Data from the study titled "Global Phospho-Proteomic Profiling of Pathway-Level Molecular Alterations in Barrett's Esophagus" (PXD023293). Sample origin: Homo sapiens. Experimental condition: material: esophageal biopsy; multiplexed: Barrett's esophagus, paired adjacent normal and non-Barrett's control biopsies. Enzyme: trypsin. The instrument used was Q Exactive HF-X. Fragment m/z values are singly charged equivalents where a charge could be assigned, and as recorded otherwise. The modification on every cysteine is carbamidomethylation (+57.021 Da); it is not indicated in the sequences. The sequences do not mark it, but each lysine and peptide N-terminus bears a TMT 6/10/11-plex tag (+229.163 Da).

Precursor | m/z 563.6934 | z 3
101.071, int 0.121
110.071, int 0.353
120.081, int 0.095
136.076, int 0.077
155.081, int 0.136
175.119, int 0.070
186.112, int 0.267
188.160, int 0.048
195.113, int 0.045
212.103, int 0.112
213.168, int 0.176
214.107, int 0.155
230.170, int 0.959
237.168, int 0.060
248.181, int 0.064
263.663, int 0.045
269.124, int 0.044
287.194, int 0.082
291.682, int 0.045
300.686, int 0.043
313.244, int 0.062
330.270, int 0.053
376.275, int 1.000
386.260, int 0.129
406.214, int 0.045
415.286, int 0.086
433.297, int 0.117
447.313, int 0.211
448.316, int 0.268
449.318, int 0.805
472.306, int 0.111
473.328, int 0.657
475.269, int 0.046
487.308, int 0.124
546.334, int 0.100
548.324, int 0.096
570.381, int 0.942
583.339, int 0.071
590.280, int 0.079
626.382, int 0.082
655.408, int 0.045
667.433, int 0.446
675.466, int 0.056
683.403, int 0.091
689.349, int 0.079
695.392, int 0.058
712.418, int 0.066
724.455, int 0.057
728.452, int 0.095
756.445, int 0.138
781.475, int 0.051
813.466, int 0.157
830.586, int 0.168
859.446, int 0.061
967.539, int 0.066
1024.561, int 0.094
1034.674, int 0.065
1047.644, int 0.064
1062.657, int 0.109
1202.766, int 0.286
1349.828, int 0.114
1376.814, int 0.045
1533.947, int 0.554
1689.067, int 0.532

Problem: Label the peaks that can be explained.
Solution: 120.081 (immonium F), 230.170 (tag ion), 287.194 (b1), 376.275 (y1), 386.260 (b2), 487.308 (b3), 712.418 (b6), 830.586 (y3), 1034.674 (y5), 1202.766 (y7), 1689.067 (prec)

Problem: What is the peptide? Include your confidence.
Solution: GVTPAGFPKK
Est. probability: 0.95
Alternative assignments: none close